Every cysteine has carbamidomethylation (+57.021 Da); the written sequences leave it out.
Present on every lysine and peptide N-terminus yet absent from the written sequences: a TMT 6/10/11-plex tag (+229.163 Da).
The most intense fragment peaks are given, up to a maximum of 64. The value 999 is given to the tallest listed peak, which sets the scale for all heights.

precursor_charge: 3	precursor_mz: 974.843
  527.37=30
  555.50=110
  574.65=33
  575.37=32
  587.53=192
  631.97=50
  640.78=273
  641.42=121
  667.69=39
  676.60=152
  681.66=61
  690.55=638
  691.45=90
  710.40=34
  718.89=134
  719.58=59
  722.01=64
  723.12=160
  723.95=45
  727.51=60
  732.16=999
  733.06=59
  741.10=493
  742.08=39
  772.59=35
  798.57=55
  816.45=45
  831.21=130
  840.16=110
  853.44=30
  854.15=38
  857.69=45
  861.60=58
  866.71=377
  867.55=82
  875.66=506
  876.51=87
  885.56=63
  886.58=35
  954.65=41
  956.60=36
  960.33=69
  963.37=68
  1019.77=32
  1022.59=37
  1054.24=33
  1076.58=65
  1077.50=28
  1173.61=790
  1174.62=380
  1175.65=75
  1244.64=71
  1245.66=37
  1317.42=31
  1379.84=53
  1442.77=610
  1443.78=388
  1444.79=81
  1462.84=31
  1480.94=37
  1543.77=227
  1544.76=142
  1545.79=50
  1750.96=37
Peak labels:
575.37: y5
816.45: y7
1076.58: y9
1173.61: y10
587.53: y10(2+)
1244.64: y11
1442.77: y13
722.01: y13(2+)
1543.77: y14
772.59: y14(2+)
1019.77: y19(2+)
527.37: b3
727.51: b5
798.57: b6
885.56: b7
1022.59: b8
555.50: b9(2+)
640.78: b11(2+)
1379.84: b12
690.55: b12(2+)
1480.94: b13
741.10: b13(2+)
840.16: b15(2+)
875.66: b16(2+)
1462.84: b13-H2O
732.16: b13-H2O(2+)
866.71: b16-H2O(2+)
831.21: b15-H2O(2+) or y24-H2O(3+)
886.58: b7+i
1077.50: y9+i
1245.66: y11+i
1443.78: y13+i
1544.76: y14+i
Plausible peptides: {"SPLLSASHSGNVTPTAPPYLQESSPR": "confident"}
Modified residues: only the fixed ones
Formula: C125[13C]4H205N34[15N]O42
Theoretical neutral mass: 2921.5086 Da
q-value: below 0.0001
Species: Homo sapiens
Precursor neutral mass: 2921.507 Da
Stretches of unproven order: S1-L3, L4-S5, G10-N11, P14-T15, P18-Y19, L20-Q21, E22-R26

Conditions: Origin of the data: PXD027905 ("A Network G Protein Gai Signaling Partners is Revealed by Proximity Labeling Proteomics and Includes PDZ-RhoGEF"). The sample comes from Homo sapiens. The peptides result from digestion with trypsin. These are CID spectra acquired on Orbitrap Fusion. Fragments were measured at unit resolution, so match them within 0.5 m/z.